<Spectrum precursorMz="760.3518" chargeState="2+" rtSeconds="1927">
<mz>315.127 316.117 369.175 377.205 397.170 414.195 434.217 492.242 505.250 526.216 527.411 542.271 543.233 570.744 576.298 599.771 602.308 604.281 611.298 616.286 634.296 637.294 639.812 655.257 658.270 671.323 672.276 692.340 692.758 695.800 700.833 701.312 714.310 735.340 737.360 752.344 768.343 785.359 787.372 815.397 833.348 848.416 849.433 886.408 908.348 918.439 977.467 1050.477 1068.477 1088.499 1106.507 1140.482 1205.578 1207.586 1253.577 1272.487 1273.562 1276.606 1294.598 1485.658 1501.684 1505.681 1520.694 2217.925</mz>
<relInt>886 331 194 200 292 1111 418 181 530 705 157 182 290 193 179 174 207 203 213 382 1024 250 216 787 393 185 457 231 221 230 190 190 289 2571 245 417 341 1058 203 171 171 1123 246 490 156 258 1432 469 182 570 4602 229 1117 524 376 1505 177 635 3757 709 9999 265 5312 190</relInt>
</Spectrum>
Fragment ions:
315.13,b3+
397.17,b4-NH3+
414.20,b4+
434.22,y3+
505.25,y4+
526.22,b5-NH3+
543.23,b5+
616.29,y5-H2O+
634.30,y5+
655.26,b6-NH3+
672.28,b6+
735.34,y6+
768.34,b7-NH3+
785.36,b7+
848.42,y7+
886.41,b8+
977.47,y8+
1068.48,b10-H2O+
1088.50,y9-H2O+
1106.51,y9+
1205.58,y10+
1276.61,y11+
Candidate: QDAVEELTEAVC(+57.02)R, 0.99
PTMs: carbamidomethylation on C12; Chemical formula: C61H102N18O25S; Calculated mass: 1518.6984 Da; Explained intensity: 41%; Cleavages seen: 9 of 12; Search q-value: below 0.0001; Organism: Periconia digitata; Measured neutral mass: 1518.689 Da; Residues whose order the peaks leave open: Q1-D2, V11-R13

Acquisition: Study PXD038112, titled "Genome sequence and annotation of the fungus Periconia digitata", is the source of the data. The sample analysed here came from Periconia digitata. Experimental condition: strain: Y3 (CNCM I-4278); material: mycelium. Digestion: trypsin. For these measurements the instrument was timsTOF Pro.